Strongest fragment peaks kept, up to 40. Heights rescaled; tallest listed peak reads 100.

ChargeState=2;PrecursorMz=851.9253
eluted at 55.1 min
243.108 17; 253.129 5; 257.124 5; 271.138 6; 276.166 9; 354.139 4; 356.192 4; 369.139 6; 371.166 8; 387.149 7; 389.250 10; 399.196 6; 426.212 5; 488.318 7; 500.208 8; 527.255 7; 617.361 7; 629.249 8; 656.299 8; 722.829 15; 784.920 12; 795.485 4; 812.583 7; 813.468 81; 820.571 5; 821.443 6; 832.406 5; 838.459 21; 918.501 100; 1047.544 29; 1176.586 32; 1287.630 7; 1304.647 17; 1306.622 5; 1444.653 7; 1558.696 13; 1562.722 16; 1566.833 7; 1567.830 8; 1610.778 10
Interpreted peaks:
| m/z | ion |
|---|---|
| 276.166 | y2 +TR |
| 389.250 | y3 +I |
| 488.318 | y4 +V |
| 617.361 | y5 +E |
| 821.443 | y7 +GF |
| 918.501 | y8 +P |
| 1047.544 | y9 +E |
| 1176.586 | y10 +E |
| 1304.647 | y11 +Q |
| 271.138 | b2 +[Carbamyl]-IN |
| 399.196 | b3 +Q |
| 527.255 | b4 +Q |
| 656.299 | b5 +E |
| 253.129 | b2-H2O |
| 243.108 | internal NQ |
| 257.124 | internal QQ |
| 369.139 | internal QEE-H2O |
| 371.166 | internal NQQ |
| 387.149 | internal QEE |
| 500.208 | internal NQQE |
Top candidate: [Carbamyl]-INQQEEPGFEVITR 99%
Modified residues: carbamylation on the N-terminus
Calculated mass: 1701.8322 Da
Precursor mass error: +2.3 ppm
Intensity explained: 55%
Cleavages seen: 10 of 13
Measured neutral mass: 1701.836 Da

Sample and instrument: The origin of the sample is Homo sapiens. Recorded for this sample: strain: BT-474; material: cultured breast cancer cells; extract: full proteome, hydrophilic strong anion exchange fractionation; fraction: 13. Enzyme used for proteolysis: trypsin. The fragmentation method was HCD.